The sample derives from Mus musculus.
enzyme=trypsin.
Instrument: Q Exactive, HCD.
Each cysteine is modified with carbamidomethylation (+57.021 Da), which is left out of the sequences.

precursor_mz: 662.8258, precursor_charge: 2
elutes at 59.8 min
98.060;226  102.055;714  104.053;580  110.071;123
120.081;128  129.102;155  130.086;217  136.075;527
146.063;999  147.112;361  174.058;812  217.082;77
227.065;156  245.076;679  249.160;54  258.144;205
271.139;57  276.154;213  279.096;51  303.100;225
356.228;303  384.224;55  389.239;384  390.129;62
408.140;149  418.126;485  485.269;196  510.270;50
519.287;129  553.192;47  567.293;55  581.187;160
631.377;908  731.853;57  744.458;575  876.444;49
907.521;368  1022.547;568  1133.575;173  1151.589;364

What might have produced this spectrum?
(ac)-MEDYIK(gg)IEK
Estimated confidence: 0.99

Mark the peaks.
E immonium at 102.055, M immonium at 104.053, y1-H2O at 129.102, y1-NH3 at 130.086, Y immonium at 136.075, a1 at 146.063, y1 at 147.112, b1 at 174.058, int ED-CO at 217.082, int ED-H2O at 227.065, int ED at 245.076, y2-H2O at 258.144, y2 at 276.154, int DY at 279.096, b2 at 303.100, int IK(gg) at 356.228, y3 at 389.239, a3 at 390.129, int EDY at 408.140, b3 at 418.126, int K(gg)IE at 485.269, int YIK(gg) at 519.287, a4 at 553.192, y8-H2O++ at 567.293, b4 at 581.187, y4 at 631.377, y5 at 744.458, y6 at 907.521, y7 at 1022.547, y8-H2O at 1133.575, y8 at 1151.589